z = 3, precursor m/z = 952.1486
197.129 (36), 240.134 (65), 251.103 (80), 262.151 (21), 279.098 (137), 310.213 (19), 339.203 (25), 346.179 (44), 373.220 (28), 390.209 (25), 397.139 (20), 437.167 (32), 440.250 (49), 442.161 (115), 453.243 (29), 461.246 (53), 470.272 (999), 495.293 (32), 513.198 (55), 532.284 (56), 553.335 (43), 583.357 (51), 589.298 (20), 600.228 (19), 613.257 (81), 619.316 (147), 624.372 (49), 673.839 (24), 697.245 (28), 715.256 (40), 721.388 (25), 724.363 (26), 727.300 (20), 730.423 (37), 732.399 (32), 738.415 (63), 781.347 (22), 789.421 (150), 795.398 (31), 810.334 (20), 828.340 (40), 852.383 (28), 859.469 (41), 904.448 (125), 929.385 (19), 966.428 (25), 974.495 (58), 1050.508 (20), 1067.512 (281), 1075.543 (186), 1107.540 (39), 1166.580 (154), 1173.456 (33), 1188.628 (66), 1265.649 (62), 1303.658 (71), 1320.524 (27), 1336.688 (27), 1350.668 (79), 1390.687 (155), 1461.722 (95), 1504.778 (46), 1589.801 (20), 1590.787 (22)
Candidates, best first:
1) SGVPVIANPGQNTDPAAVVYDGISAAQSR, 99%
Calculated mass: 2853.4257 Da; Precursor mass error: -0.6 ppm; From protein: Signal recognition particle receptor FtsY (ftsY, P73930); Species: Synechocystis sp.; Observed mass: 2853.424 Da
Annotation: {"240.13": "int. PAA", "262.15": "y2", "310.21": "int. PVI", "339.20": "int. PAAV", "390.21": "y3", "440.25": "b5", "461.25": "y4", "495.29": "int. PVIAN", "532.28": "y5", "553.34": "b6", "613.26": "int. PGQNTD", "619.32": "y6", "624.37": "b7", "721.39": "b8-17", "732.40": "y7", "738.42": "b8", "789.42": "y8", "904.45": "y9", "1050.51": "y21-17^2", "1067.51": "y10", "1166.58": "y11", "1265.65": "y12", "1336.69": "y13", "1350.67": "b14", "1390.69": "y14-17", "1504.78": "y15", "1589.80": "b17"}
Likely interfering peptide: DYYASDITDEFIPPTR/2 at m/z 951.94, with b2 279.10, y3 373.22, b3 442.16, y4 470.27, b4 513.20, y5 583.36, b5 600.23, b6 715.26, y6 730.42, b7 828.34, y7 859.47, b8 929.39, y8 974.50, y9 1075.54, b10 1173.46, y10 1188.63, y11 1303.66, b11 1320.52, y13 1461.72

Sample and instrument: Sample: Synechocystis sp. PCC 6803 substr. GT-I. Experimental condition: strain: PCC 6803 substrain GT-I; material: cells; medium: BG-11; setting: turbidostat photobioreactor, artificial day-night light regime, 7% CO2. Proteins were digested with trypsin. Precursors were fragmented using HCD; instrument: Q Exactive HF.